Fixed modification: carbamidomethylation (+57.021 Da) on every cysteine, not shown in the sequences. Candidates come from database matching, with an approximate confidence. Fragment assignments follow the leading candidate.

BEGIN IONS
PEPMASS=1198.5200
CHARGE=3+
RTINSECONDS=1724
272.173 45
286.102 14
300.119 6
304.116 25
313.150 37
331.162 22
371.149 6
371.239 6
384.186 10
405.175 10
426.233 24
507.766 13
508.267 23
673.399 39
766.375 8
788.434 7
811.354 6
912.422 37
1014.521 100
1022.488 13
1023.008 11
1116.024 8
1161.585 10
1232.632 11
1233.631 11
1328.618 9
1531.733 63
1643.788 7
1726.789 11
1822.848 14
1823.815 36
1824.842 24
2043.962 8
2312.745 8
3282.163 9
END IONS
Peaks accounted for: y9 1014.521, y14 1531.733, y2 272.173, y6 673.399, b3 304.116, b3-H2O 286.102, y9++ 507.766, y19++ 1022.488, y11 iso1 1233.631, y11 1232.632, internal-PTGQ 384.186, y10 1161.585, y14++ 766.375, y19 2043.962, y7 788.434, y3 371.239, internal-PSD 300.119
Proposed sequence: TDSFSSMTSDSDTTSPTGQQ(deam)PSDAFPEDSSKVPR
Certainty: 40%
Other candidates: TDSFSSMTSDSDTTSPTGQ(deam)QPSDAFPEDSSKVPR (confidence 40%); TDSFSSMTSDSDTTSPTGQQPSDAFPEDSSKVPR at M+1 (confidence 5%)
From protein: Rho GTPase-activating protein 25 (ARHGAP25, P42331) | Residues: 393-426 | Observed mass: 3592.538 Da

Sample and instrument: Species of origin: Homo sapiens. The sample: material: lung tissue; clinical group: lung squamous cell carcinoma tumor; method: label-free LC-MS/MS, Q Exactive, basic reversed-phase fractionation; fraction: bRPLC fraction 05. The peptides come from proteins digested with trypsin. Precursor fragmentation: HCD.